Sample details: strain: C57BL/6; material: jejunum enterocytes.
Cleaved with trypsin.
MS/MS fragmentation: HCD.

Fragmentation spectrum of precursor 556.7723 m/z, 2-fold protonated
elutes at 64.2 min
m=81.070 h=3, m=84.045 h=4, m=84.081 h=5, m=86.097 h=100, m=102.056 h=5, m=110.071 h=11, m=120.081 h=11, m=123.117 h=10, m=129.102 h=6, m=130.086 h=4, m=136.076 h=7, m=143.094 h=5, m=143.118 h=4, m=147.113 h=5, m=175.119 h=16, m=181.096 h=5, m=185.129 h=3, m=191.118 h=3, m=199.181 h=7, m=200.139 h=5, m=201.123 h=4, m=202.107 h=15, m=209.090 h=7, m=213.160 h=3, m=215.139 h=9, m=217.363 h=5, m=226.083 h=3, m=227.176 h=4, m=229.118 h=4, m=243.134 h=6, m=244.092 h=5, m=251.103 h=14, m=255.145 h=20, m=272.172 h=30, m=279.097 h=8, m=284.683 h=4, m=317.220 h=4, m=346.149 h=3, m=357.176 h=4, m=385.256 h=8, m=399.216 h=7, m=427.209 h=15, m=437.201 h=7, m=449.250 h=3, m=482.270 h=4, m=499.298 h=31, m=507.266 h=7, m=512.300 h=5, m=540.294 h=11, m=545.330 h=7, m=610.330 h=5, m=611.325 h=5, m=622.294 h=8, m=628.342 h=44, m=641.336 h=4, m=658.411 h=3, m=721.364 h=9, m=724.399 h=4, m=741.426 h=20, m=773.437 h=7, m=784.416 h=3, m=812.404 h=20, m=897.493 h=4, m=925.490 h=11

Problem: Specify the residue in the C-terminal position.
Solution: Arginine, R.

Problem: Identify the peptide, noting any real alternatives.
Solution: DYIVDAGFGR (confidence 99%)

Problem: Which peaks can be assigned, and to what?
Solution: [(86.097, "imm L/I"), (120.081, "imm F"), (136.076, "imm Y"), (175.119, "y_1"), (244.092, "int(DAG)"), (251.103, "a_2"), (279.097, "b_2"), (507.266, "y_5"), (622.294, "y_6"), (721.364, "y_7")]
Probably mixed in: AFAHITGGGLLENIPR (3+), giving y_2 272.172, y_3 385.256, b_4 427.209, y_4 499.298, b_5 540.294, y_5 628.342, b_6 641.336, y_6 741.426, b_9 812.404, b_10 925.490